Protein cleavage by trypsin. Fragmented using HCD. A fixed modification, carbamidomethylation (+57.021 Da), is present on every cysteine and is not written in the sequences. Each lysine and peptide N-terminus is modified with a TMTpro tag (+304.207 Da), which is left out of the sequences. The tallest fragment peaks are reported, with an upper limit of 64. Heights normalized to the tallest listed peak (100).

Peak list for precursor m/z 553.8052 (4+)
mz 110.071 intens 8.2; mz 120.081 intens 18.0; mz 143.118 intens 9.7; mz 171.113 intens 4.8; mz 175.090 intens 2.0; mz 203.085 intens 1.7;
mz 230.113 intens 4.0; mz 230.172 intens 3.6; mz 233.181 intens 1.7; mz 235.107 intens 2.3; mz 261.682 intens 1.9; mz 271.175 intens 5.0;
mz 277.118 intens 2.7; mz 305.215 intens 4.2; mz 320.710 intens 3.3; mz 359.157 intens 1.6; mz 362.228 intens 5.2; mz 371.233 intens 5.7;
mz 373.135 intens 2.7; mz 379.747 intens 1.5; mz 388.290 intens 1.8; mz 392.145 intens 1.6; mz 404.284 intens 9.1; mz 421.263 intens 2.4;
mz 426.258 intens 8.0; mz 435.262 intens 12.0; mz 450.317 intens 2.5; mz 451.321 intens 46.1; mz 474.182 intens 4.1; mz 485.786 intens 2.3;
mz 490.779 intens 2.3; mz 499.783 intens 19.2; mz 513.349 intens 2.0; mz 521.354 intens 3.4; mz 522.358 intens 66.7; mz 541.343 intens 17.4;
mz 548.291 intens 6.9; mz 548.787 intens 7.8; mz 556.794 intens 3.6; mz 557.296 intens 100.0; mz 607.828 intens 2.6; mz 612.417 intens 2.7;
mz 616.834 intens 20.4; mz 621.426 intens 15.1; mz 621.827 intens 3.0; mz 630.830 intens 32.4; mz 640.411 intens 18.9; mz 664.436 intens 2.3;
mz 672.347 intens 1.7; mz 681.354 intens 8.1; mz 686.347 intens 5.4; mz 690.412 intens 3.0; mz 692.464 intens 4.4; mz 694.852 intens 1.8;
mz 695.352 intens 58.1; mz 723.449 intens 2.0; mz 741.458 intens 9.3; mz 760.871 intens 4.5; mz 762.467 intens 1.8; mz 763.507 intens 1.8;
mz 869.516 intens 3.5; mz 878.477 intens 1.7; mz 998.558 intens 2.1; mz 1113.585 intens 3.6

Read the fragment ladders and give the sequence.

Converting the precursor at m/z 553.8052 (4+) to neutral mass gives 2211.192 Da.

The y-ion series, read from the C-terminus, with a start of 19.018 (water plus a proton):
y1 451.321: +432.303 = K(+304.21)
y2 522.358: +71.037 = A
y3 621.426: +99.068 = V
y4 692.464: +71.038 = A
MH+ - last y ion: 1519.73 = a gap, left open

b-ion ladder, read starting at the N-terminus, from a single proton (1.007):
b1 404.284: +403.277 = V with the terminal +304.21
b2 541.343: +137.059 = H
b3 640.411: +99.068 = V
b4 741.458: +101.047 = T
b5 869.516: +128.058 = Q
b6 998.558: +129.042 = E
b7 1113.585: +115.027 = D

The complement of y 692.464 lies 407.16 from b 1113.585: a gap, left open

From these steps alone: VHVTQED<407.16>AVAK.

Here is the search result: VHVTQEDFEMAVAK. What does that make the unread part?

- FEM: calculated 407.151, observed 407.16
The whole peptide comes to 2211.185 Da, against 2211.192 measured.

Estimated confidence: 99%
Matched peaks: b7(2+) at 557.296, y2 at 522.358, b9(2+) at 695.352, y1 at 451.321, b8(2+) at 630.830, b6(2+) at 499.783, b3 at 640.411, immonium F at 120.081, b2 at 541.343, y3 at 621.426, b5(2+) at 435.262, int(AV-CO) at 143.118, b4 at 741.458, b1 at 404.284, immonium H at 110.071, b5-H2O(2+) at 426.258, b7-NH3(2+) at 548.787, b7-H2O(2+) at 548.291, b4(2+) at 371.233, b9-H2O(2+) at 686.347, b4-H2O(2+) at 362.228, b2(2+) at 271.175, int(AV) at 171.113, b10(2+) at 760.871, y4 at 692.464, intact tag at 305.215, int(TQED) at 474.182, int(TQ) at 230.113, b7 at 1113.585, b5 at 869.516, b3(2+) at 320.710, b8-H2O(2+) at 621.827, int(QED) at 373.135, a3 at 612.417, int(FE) at 277.118, y8(2+) at 607.828, b6-H2O(2+) at 490.779, b6 at 998.558, int(MA-CO) at 175.090, a2 at 513.349, b4-H2O at 723.449, y2(2+) at 261.682, y9(2+) at 672.347, int(MA) at 203.085, int(EDF) at 392.145, int(TQE) at 359.157